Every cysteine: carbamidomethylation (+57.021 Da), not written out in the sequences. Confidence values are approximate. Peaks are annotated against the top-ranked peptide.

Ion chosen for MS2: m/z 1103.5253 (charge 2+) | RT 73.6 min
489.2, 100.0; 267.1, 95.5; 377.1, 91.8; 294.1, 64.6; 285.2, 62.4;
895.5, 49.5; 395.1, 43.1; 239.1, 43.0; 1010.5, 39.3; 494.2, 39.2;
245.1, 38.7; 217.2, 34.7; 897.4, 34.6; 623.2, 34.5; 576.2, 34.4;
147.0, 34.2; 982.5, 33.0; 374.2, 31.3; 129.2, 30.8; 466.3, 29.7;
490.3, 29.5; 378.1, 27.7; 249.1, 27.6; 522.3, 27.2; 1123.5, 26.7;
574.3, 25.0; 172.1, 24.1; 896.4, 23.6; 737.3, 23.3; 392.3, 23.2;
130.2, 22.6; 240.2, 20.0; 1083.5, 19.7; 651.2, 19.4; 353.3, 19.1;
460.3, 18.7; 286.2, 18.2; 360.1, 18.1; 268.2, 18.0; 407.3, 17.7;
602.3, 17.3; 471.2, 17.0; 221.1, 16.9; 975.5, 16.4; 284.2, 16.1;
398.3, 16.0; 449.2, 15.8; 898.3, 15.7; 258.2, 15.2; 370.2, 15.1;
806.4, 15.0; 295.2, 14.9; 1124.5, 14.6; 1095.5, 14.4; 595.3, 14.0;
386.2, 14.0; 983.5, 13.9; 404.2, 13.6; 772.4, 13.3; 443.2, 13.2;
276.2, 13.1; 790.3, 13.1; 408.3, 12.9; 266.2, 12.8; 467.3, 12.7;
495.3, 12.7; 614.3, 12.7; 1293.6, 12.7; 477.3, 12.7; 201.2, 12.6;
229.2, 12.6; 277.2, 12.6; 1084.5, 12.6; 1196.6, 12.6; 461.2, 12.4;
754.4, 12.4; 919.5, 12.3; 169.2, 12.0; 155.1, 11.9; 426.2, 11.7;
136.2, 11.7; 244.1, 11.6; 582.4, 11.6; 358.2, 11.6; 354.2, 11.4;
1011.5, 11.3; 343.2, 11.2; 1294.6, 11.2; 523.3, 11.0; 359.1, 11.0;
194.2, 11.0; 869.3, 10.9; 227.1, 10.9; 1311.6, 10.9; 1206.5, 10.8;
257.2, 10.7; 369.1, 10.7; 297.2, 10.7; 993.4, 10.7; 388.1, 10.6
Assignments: 147.0: y1; 294.1: y2; 407.3: y3; 522.3: y4; 651.2: y5; 895.5: y7; 982.5: y8; 1083.5: y9; 1196.6: y10; 267.1: b2; 395.1: b3; 494.2: b4; 623.2: b5; 737.3: b6; 897.4: b7; 1010.5: b8; 1123.5: b9; 1311.6: b11; 129.2: y1-H2O; 276.2: y2-H2O; 249.1: b2-H2O; 377.1: b3-H2O; 477.3: b4-NH3; 993.4: b8-NH3; 1206.5: b10-H2O; 1293.6: b11-H2O; 239.1: a2; 466.3: a4; 595.3: a5; 869.3: a7; 495.3: b4 13C; 523.3: y4 13C; 896.4: y7 13C; 898.3: b7 13C; 983.5: y8 13C; 1011.5: b8 13C; 1084.5: y9 13C; 1124.5: b9 13C
Candidate: HEQVENCLLTSPFEDIFK 0.99
Mods: only the fixed ones; Calculated mass: 2205.0412 Da; Matched intensity: 48%; Bonds covered: 15 of 17; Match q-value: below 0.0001; Source protein: DNA polymerase alpha subunit B (POLA2, Q14181); Protein positions: 386-403; Organism: Homo sapiens

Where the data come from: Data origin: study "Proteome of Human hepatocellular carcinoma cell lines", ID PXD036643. Organism: Homo sapiens. Proteomic profiling of nine commonly used hepatocellular carcinoma cell lines, with each cell line's digest fractionated by high-pH reversed-phase chromatography into six fractions and analysed by data-dependent LC-MS/MS. The aim is a proteome overview of the cell lines and a spectral library for DIA quantification. The runs here are the six fractions of one replicate of the HCCLM3 cell line. The sample: run type: fraction series; strain: HCCLM3; material: cultured cells; health: hepatocellular carcinoma; medium: DMEM with 10% fetal bovine serum; extract: whole-cell lysate tryptic peptides, high-pH reversed-phase fractionated; fraction: 5. Proteolysis was carried out with trypsin. Acquisition details: instrument Q Exactive HF, fragmentation HCD. Fragment tolerance: 0.5 m/z.